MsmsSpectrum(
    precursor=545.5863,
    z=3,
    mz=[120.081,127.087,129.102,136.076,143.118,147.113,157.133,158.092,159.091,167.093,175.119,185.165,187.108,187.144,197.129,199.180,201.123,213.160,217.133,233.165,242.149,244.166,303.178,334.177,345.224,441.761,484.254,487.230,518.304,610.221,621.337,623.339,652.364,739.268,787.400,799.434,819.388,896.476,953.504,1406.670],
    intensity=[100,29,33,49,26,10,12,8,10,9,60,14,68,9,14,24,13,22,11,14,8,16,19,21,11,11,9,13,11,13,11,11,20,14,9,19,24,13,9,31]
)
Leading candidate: H[Carbamidomethyl]ADDNEPFSSLAFK, probability 0.10 or [Carbamidomethyl]-HADDNEPFSSLAFK, probability 0.10 or HAD[Carbamidomethyl]DNEPFSSLAFK, probability 0.10 or HADD[Carbamidomethyl]NEPFSSLAFK, probability 0.10
Measured neutral mass: 1633.737 Da
Peak assignments under the best match:
120.08  immonium F
129.10  y(1)-H2O+
147.11  y(1)+
167.09  a(1)+
610.22  b(5)+
652.36  y(6)+
739.27  b(6)+
799.43  y(7)+
896.48  y(8)+

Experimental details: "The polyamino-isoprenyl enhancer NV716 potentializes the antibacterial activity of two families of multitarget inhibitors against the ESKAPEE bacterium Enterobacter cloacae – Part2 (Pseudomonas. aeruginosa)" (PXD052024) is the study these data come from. Sampled organism(s): Pseudomonas aeruginosa BWHPSA046. Proteins were proteolysed with trypsin. Acquisition was done on Q Exactive Plus. Fragment peaks have been charge-reduced to 1+ wherever their charge could be determined.